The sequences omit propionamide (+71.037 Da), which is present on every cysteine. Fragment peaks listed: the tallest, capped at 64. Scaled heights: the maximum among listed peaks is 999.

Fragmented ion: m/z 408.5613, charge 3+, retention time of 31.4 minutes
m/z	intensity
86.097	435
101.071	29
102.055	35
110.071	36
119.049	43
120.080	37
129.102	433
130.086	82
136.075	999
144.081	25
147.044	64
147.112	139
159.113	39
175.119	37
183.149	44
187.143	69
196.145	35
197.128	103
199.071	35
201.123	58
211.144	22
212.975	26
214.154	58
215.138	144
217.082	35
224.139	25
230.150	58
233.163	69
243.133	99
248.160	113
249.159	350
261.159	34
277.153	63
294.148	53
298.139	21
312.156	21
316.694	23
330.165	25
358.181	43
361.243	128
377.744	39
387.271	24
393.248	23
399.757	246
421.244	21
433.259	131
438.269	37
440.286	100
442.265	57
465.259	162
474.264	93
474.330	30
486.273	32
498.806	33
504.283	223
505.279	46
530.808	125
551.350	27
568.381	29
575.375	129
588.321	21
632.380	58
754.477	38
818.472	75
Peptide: YLESVKPLM[Oxidation]K
Est. probability: 99%
Formula: C56H94N12O16S
Share of listed intensity explained: 70%
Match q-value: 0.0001
Protein's organism: Bos taurus
Labelled peaks:
imm(L/I)	86.097
imm(E)	102.055
y1-H2O	129.102
y1-NH3	130.086
imm(Y)	136.075
y1	147.112
PL-CO internal	183.149
ES-H2O internal	199.071
PL internal	211.144
LE-CO internal	215.138
ES internal	217.082
y2-CH4SO	230.150
LE internal	243.133
a2	249.159
b2	277.153
y2	294.148
LES-H2O internal	312.156
y5^2	316.694
LES internal	330.165
PLM[Oxidation] internal	358.181
y4-CH4SO	440.286
y8-CH4SO^2	442.265
y8-H2O^2	465.259
y8^2	474.264
y4-H2O	486.273
y9-CH4SO^2	498.806
y4	504.283
y9^2	530.808
y5-CH4SO	568.381
y5	632.380
y7-CH4SO	754.477
y7	818.472

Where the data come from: Material from Bos taurus was analysed. The protease used was trypsin. Data acquired on Q Exactive HF.